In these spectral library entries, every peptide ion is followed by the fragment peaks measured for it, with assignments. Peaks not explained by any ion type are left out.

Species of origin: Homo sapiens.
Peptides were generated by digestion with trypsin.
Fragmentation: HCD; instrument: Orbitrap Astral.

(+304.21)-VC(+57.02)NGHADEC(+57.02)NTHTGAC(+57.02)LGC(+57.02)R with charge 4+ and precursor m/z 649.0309
110.071 100 immonium H
112.086 3 immonium R-NH3
158.092 4 y1-NH3
167.092 6 int(GH-CO)
175.119 15 y1
195.086 3 int(GH)
209.103 4 int(HA)
239.113 5 int(TH)
275.081 6 int(C(+57.02)N)
376.287 6 a1
392.171 10 y3
404.282 14 b1
436.720 19 b5^2
472.240 10 b6^2
505.253 10 y4
507.223 5 y9-H2O^2
529.753 14 b7^2
564.313 8 b2
585.760 3 b8-NH3^2
594.272 14 b8^2
644.776 8 p-NH3^4
665.284 12 y5
674.288 8 b9^2
678.350 10 b3
731.312 9 b10^2
735.379 22 b4
768.307 3 y13^2
772.828 8 b11-H2O^2
781.842 4 b11^2
793.343 35 y7
817.313 5 y14-NH3^2
852.830 6 y15-NH3^2
861.338 5 y15^2
861.837 6 y15^2+i
872.437 3 b5
876.386 3 y8-H2O
894.390 34 y8
1013.431 4 y9-H2O
1031.446 11 y9
1132.494 3 y10
Assignment confidence: 0.99

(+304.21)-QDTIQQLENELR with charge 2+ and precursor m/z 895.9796
175.118 49 y1
288.202 61 y2
305.213 14 whole tag
357.173 11 int(LEN)
405.275 11 a1
417.243 20 y3
433.273 13 b1
514.260 21 y4-NH3
531.287 40 y4
548.297 79 b2
621.353 16 a3
649.346 19 b3
660.328 16 y5
734.439 31 a4
762.435 32 b4
773.414 11 y6
890.489 16 b5
901.461 15 y7
1131.633 17 b7
1243.672 100 y10
1358.693 33 y11
Assignment confidence: 0.99

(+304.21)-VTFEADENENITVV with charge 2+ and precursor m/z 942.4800
120.080 21 immonium F
305.214 21 whole tag
316.115 19 int(EAD)
404.283 47 b1
652.409 25 b3
781.443 81 b4
852.473 46 b5
967.503 100 b6
1210.583 16 b8
1339.635 35 b9
Assignment confidence: 0.99

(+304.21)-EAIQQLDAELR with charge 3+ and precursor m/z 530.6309
175.118 11 y1
288.202 30 y2
488.282 20 y4
505.293 100 b2
603.310 21 y5
618.382 19 b3
716.391 18 y6
746.438 10 b4
844.452 12 y7
955.489 10 y8-NH3
Assignment confidence: 0.99